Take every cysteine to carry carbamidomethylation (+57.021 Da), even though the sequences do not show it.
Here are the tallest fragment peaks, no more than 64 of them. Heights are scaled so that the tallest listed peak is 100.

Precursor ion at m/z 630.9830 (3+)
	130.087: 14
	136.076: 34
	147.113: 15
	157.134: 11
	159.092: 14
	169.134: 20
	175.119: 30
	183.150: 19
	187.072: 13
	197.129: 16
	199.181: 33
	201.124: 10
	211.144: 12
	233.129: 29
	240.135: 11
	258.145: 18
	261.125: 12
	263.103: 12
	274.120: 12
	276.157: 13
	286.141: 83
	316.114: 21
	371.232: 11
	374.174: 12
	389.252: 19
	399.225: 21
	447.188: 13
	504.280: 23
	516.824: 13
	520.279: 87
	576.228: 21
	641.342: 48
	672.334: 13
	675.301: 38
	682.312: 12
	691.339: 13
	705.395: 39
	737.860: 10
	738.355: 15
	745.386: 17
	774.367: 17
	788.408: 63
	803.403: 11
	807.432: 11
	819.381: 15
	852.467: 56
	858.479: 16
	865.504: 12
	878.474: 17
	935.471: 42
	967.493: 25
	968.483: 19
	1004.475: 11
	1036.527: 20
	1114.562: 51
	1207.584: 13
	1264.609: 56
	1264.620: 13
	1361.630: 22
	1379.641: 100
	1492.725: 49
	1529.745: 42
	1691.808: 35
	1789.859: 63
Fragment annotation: y1 +R (175.119), y3 +TI (389.252), y4 +D (504.280), y5 +H (641.342), y6 +F (788.408), y7 +F (935.471), y8 +T (1036.527), y10 +GN (1207.584), y11 +G (1264.609), y12 +D (1379.641), y13 +I (1492.725), y14++ +I (803.403), b3 +GDI (286.141), b4 +I (399.225), y12-H2O (1361.630), y13-H2O++ (737.860), y13-NH3++ (738.355), a3 (258.145), a4 (371.232)
Match: GDIIIDGGNTFFHDTIR
Probability correct: 0.99
Mods: none
Chemical formula: C84H127N23O27
Monoisotopic mass: 1889.9272 Da
Intensity explained: 39%
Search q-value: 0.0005
Species: Enterobacter cloacae
Precursor neutral mass: 1889.927 Da
Order not shown by the fragments: G1-I3, G8-N9, T15-I16

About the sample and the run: Taxon: Enterobacter cloacae. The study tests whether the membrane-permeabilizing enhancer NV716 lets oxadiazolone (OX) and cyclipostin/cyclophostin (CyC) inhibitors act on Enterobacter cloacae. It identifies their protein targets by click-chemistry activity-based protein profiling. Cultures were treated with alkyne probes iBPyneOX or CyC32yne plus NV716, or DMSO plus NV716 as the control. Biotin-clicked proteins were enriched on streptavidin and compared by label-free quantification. Sample conditions: strain: ATCC 23355; material: cell lysate; extract: streptavidin enrichment of click-labelled proteins. The sample was digested using trypsin. For these measurements the instrument was Q Exactive Plus. Note that fragments of known charge are reported as if singly charged.